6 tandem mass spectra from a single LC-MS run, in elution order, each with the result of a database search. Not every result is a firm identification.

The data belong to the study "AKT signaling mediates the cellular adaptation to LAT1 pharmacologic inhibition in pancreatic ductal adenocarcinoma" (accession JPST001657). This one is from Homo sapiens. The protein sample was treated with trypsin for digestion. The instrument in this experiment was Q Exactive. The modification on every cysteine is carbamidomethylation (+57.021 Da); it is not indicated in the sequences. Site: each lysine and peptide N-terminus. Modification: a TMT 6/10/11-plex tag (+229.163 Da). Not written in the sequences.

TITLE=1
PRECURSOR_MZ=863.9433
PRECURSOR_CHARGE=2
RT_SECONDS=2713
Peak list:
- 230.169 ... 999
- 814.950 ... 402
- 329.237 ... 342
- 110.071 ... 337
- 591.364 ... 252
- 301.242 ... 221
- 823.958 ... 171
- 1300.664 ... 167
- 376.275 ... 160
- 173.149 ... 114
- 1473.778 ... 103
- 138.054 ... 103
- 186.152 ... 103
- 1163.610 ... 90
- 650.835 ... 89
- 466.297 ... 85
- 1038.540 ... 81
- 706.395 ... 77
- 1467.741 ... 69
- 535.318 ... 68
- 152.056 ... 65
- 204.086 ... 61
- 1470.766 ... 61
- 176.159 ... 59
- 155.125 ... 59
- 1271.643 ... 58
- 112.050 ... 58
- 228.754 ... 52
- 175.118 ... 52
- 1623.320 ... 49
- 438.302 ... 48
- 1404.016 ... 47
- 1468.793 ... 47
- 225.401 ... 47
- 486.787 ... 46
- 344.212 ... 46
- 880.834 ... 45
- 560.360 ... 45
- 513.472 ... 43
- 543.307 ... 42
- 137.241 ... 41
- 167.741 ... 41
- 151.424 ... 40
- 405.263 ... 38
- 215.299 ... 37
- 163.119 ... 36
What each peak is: 376.275 y1; 591.364 y3; 706.395 y4; 329.237 b1; 466.297 b2; 1163.610 y9-H3PO4; 1300.664 y10-H3PO4; 650.835 y10-H3PO4++; 535.318 b3-H3PO4; 1038.540 b8-H3PO4; 301.242 a1; 438.302 a2; 814.950 parent-H3PO4++; 110.071 imm. H; 230.169 whole tag
Likeliest peptide: VHS(ph)TSSLDSQK
Probability: 0.55
Other contenders: VHSTS(ph)SLDSQK (0.15); VHST(ph)SSLDSQK (0.15); VHSTSS(ph)LDSQK (0.10)
Taxon: Homo sapiens

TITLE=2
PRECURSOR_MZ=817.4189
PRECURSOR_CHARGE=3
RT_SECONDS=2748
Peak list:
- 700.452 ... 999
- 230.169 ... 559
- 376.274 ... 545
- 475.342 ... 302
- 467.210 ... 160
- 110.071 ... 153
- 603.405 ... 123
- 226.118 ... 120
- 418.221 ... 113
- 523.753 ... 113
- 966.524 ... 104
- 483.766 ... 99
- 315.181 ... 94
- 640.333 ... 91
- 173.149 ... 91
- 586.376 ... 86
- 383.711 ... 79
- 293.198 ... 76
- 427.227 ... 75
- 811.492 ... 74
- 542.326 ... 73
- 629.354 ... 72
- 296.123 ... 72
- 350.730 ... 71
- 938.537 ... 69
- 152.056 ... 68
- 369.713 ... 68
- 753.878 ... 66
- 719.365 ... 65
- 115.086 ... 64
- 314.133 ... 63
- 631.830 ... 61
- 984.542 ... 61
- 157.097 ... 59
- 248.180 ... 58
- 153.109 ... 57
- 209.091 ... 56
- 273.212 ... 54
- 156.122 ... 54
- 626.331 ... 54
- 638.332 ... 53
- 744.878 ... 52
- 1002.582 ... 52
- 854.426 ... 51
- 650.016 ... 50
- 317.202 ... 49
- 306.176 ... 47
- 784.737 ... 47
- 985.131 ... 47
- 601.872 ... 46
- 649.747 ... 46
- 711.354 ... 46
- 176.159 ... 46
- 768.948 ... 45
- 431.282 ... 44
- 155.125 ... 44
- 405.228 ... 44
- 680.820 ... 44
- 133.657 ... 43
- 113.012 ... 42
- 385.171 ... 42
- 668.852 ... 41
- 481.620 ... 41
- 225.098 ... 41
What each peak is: 376.274 y1; 475.342 y2; 603.405 y3; 700.452 y4; 350.730 y4++; 1002.582 y7; 317.202 b1; 586.376 y3-NH3; 811.492 y5-NH3; 542.326 b3-H3PO4; 629.354 b4-H3PO4; 315.181 b4-H3PO4++; 383.711 b5-H3PO4++; 427.227 b6-H3PO4++; 467.210 b6-H2O++; 966.524 b7-H3PO4; 483.766 b7-H3PO4++; 523.753 b7-H2O++; 640.333 b10-H3PO4++; 719.365 b12-H3PO4++; 225.098 int SH; 226.118 int QP; 296.123 int PSE-H2O; 314.133 int PSE; 385.171 int PSEA; 110.071 imm. H; 230.169 whole tag
Likeliest peptide: SRS(ph)SHSLPSEASSQPQVK
Probability: 0.65
Other contenders: SRSS(ph)HSLPSEASSQPQVK (0.30)
Taxon: Homo sapiens

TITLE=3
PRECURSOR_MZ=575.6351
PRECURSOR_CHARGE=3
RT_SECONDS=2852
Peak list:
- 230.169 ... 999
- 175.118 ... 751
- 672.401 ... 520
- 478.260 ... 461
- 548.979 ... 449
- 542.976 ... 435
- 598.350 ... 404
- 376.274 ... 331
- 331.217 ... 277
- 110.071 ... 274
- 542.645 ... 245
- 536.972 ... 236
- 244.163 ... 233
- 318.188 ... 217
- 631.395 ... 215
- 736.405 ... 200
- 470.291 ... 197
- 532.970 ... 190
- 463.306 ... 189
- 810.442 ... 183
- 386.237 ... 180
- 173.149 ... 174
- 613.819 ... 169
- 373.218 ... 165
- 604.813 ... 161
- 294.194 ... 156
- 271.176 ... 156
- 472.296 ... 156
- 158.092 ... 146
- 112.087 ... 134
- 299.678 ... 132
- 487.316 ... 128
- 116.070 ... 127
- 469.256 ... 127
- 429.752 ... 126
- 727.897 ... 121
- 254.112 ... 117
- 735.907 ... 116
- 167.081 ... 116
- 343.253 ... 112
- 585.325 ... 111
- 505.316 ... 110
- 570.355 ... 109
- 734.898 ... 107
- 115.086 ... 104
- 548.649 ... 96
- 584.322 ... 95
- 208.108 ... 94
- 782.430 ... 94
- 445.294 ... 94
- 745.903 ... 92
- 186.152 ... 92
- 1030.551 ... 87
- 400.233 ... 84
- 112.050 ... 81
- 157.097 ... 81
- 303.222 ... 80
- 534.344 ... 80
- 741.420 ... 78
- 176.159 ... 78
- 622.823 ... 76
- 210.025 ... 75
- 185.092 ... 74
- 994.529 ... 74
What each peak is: 175.118 y1; 672.401 y6; 331.217 b1; 487.316 b2; 244.163 b2++; 400.233 b5++; 158.092 y1-NH3; 271.176 y2-NH3; 741.420 y7-H3PO4; 470.291 b2-NH3; 598.350 b3-NH3; 299.678 b3-NH3++; 782.430 b5-NH3; 478.260 b7-H3PO4++; 613.819 b10-H3PO4++; 303.222 a1; 542.976 parent-H3PO4+++; 112.087 imm. R-NH3; 230.169 whole tag
Likeliest peptide: TRQPSSS(ph)PSSIIR
Probability: 0.95
Other contenders: TRQPSS(ph)SPSSIIR (0.05)
PTMs: phosphorylation on S7; Elemental formula: C66[13C]4H123N21[15N]O26P; Error: +0.8 ppm; Taxon: Homo sapiens; Stretches of unproven order: Q3-S5, S6-S7, P8-I12

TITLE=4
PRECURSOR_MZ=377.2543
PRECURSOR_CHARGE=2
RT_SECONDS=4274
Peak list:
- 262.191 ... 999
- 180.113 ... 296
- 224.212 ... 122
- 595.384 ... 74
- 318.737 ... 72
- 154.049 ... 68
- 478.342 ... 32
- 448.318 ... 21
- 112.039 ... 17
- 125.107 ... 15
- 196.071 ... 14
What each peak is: no ion series assigned
Likeliest peptide: unidentified

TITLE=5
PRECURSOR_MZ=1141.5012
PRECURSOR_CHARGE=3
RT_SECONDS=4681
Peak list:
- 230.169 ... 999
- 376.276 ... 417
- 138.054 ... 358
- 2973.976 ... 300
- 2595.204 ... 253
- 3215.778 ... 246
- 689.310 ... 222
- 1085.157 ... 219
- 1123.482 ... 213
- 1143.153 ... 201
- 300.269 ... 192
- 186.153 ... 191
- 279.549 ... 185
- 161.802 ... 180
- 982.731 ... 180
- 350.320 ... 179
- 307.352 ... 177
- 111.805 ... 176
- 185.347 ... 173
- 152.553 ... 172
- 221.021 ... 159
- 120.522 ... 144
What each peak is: no ion series assigned
Likeliest peptide: no confident match

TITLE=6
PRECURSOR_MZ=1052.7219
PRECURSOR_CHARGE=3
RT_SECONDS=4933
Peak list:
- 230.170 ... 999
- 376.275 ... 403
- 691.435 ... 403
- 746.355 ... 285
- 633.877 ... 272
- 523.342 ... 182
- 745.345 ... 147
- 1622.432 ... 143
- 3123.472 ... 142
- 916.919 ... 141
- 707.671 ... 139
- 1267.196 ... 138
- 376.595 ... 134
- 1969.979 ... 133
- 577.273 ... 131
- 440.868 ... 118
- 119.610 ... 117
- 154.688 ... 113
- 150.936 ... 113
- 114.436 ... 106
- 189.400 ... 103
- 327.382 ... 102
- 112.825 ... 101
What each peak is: no ion series assigned
Likeliest peptide: unassigned